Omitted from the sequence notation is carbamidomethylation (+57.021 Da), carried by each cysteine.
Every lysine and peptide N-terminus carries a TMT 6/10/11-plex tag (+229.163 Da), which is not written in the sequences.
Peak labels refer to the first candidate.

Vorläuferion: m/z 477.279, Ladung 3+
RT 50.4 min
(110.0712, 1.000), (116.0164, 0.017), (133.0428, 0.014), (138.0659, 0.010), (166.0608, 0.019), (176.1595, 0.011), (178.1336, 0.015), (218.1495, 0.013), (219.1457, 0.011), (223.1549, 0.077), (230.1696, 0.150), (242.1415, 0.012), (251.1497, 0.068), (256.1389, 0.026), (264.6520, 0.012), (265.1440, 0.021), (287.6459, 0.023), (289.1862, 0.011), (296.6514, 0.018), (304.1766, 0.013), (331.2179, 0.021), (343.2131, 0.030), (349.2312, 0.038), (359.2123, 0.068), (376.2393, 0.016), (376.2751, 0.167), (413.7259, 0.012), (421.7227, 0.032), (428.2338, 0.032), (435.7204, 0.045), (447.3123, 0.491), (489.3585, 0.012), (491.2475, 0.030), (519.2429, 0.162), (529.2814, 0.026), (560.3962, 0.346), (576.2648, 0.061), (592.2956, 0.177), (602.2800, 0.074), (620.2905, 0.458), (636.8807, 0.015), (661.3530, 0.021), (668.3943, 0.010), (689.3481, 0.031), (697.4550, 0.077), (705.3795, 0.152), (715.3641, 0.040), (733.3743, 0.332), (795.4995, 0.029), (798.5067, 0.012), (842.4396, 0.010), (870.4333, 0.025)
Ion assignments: {"110.0712": "imm(H)", "133.0428": "imm(C(cam))", "223.1549": "internal-IH-CO", "230.1696": "intact tag", "251.1497": "internal-IH", "331.2179": "a1", "349.2312": "y4^2+", "359.2123": "b1", "376.2751": "y1", "435.7204": "b5^2+", "447.3123": "y2", "491.2475": "a2", "519.2429": "b2", "560.3962": "y3", "592.2956": "a3", "602.2800": "b3-H2O", "620.2905": "b3", "697.4550": "y4", "705.3795": "a4", "715.3641": "b4-H2O", "733.3743": "b4", "842.4396": "a5", "870.4333": "b5"}
Suggested sequence: ECTIHLAK 99%
Modified residues: only the fixed ones
Calculated mass: 1428.8165 Da
Matched intensity: 88%
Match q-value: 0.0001
Protein match: Large ribosomal subunit protein eL31 (RpL31, Q9V597)
Protein positions: 21-28
Taxon: Drosophila melanogaster
Neutral mass: 1428.815 Da
Order not shown by the fragments: none

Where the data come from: Derived from Drosophila melanogaster. Recorded for this sample: material: embryos; time: 18-24 h after egg laying; extract: anti-HA immunoprecipitation; mixed conditions: BRWD3-HA IP and Oregon-R control IP, 3 replicates each. Digestion: trypsin. MS/MS on Orbitrap Fusion, fragmentation by HCD.